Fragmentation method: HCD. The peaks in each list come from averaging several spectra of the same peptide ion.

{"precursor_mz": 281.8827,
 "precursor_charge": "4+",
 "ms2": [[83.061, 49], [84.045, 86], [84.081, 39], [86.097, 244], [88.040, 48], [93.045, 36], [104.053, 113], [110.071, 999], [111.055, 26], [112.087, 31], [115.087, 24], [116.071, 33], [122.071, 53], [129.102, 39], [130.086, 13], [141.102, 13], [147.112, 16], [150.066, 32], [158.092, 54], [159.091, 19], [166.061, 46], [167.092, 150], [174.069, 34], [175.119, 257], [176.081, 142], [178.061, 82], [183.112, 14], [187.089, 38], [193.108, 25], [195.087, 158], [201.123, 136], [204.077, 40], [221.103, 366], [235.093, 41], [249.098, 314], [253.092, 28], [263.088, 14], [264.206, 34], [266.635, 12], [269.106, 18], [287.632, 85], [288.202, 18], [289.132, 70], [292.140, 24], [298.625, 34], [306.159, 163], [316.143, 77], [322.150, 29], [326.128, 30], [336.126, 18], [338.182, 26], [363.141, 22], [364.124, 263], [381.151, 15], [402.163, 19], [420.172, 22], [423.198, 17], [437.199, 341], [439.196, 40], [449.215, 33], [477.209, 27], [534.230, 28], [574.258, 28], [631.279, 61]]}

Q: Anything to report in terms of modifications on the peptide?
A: No, there is none to report.

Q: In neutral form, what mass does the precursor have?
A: A neutral mass of 1123.502 Da follows from (m/z − 1.00728) × 4.

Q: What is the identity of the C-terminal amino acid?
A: Arginine [R].

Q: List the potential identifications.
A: QHDLGHMMR
Certainty: confident
Other contenders: nothing close

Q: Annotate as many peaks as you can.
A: 175.119 y_1; 306.159 y_2; 437.199 y_3; 574.258 y_4; 287.632 y_4 2+; 631.279 y_5; 316.143 y_5 2+; 381.151 b_3; 158.092 y_1-NH3; 289.132 y_2-NH3; 420.172 y_3-NH3; 249.098 b_2-NH3; 363.141 b_3-H2O; 364.124 b_3-NH3; 477.209 b_4-NH3; 534.230 b_5-NH3; 167.092 int. GH-CO; 195.087 int. GH; 235.093 int. MM-CO; 253.092 int. HD; 263.088 int. MM; 269.106 int. HM; 326.128 int. GHM; 423.198 int. HDLG; 84.045 imm Q-NH3; 86.097 imm L/I; 88.040 imm D; 104.053 imm M; 110.071 imm H; 112.087 imm R-NH3